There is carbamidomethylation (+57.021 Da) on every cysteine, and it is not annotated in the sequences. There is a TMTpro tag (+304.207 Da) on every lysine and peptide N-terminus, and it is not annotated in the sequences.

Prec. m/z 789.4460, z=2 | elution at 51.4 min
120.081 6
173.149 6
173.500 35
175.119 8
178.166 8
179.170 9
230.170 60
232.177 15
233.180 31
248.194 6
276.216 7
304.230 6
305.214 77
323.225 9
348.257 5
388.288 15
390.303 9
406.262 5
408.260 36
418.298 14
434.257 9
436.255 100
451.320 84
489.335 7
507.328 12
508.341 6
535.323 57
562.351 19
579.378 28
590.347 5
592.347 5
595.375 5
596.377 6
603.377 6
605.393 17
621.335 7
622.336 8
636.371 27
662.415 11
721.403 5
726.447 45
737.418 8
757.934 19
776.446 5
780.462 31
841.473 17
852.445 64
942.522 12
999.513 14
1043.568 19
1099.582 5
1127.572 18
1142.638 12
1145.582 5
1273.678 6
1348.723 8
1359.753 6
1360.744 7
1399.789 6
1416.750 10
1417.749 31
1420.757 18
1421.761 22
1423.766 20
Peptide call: MVTTDFQK
Estimated probability: 0.99
Monoisotopic mass: 1576.8780 Da
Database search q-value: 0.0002
Measured neutral mass: 1576.877 Da
Residues whose order the peaks leave open: none
Fragment ions: b1 = 436.255, y1 = 451.320, tag ion = 305.214, b5 = 852.445, b2 = 535.323, y3 = 726.447, a1 = 408.260, y2 = 579.378, b3 = 636.371, y6 = 1043.568, y2-NH3 = 562.351, b7 = 1127.572, y4 = 841.473, b6 = 999.513, y5 = 942.522, y7 = 1142.638, a2 = 507.328, b4 = 737.418, imm(F) = 120.081, a7 = 1099.582

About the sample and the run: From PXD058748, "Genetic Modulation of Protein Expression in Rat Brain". This one is from Rattus norvegicus. Proteolytic enzyme: trypsin. Instrument: Orbitrap Fusion; fragmentation: HCD.